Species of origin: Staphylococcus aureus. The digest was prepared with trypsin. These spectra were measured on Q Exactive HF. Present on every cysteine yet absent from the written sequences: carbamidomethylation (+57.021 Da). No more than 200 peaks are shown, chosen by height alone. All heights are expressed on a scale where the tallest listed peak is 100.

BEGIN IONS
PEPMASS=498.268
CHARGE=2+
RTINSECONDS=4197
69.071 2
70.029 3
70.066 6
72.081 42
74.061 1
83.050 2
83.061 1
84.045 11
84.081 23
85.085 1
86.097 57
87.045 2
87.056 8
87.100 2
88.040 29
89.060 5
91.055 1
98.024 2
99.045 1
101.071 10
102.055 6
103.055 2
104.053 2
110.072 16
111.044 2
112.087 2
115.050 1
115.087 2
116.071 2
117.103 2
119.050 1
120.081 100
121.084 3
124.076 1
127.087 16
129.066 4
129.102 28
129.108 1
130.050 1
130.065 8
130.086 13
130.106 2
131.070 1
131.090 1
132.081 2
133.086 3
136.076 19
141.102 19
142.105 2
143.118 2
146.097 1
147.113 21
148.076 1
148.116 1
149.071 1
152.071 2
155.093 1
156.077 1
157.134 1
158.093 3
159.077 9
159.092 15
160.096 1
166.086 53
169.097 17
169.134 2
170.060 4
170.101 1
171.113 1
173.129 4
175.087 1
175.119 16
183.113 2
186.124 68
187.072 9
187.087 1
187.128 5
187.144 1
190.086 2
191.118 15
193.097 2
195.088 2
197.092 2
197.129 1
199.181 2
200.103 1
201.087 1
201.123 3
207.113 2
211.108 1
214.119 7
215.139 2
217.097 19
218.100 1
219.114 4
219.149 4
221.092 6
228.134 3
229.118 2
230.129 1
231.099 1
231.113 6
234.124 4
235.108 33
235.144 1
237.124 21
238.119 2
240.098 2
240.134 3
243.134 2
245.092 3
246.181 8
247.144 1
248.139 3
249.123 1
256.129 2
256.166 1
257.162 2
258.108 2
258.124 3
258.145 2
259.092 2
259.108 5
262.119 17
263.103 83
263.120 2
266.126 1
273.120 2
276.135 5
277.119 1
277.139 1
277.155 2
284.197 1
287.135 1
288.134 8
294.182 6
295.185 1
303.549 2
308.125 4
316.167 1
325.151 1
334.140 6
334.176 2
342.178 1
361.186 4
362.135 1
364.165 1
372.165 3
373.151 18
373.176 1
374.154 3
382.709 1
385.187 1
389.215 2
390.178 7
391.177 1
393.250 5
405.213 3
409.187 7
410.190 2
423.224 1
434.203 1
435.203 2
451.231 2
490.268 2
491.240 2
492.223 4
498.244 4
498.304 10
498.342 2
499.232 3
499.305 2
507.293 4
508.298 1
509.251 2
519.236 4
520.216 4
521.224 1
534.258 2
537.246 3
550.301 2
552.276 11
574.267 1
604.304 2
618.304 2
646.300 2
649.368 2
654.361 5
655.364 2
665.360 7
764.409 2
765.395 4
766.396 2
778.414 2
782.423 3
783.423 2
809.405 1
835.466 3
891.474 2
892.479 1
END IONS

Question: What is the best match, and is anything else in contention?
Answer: NVQFNFVK
Confidence in the match: secure, 99%

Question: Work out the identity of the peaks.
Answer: 147.113 y1, 246.181 y2, 393.250 y3, 507.293 y4, 654.361 y5, 782.423 y6, 214.119 b2, 342.178 b3, 129.102 y1-H2O, 130.086 y1-NH3, 490.268 y4-NH3, 765.395 y6-NH3, 197.092 b2-NH3, 325.151 b3-NH3, 87.056 a1, 186.124 a2, 361.186 int(NFV), 390.178 int(QFN), 409.187 int(FNF), 537.246 int(QFNF), 72.081 imm(V), 84.045 imm(Q-NH3), 84.081 imm(K-NH3), 101.071 imm(Q), 120.081 imm(F), 85.085 imm(K-NH3) iso1, 121.084 imm(F) iso1, 131.090 y1-NH3 iso1, 148.116 y1 iso1, 187.128 a2 iso1, 410.190 int(FNF) iso1, 508.298 y4 iso1, 655.364 y5 iso1, 766.396 y6-NH3 iso1, 783.423 y6 iso1

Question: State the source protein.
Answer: Beta-lactam-inducible penicillin-binding protein (pbp, P07944), residues 111 to 118 (not unique: other genes encoding it, 10).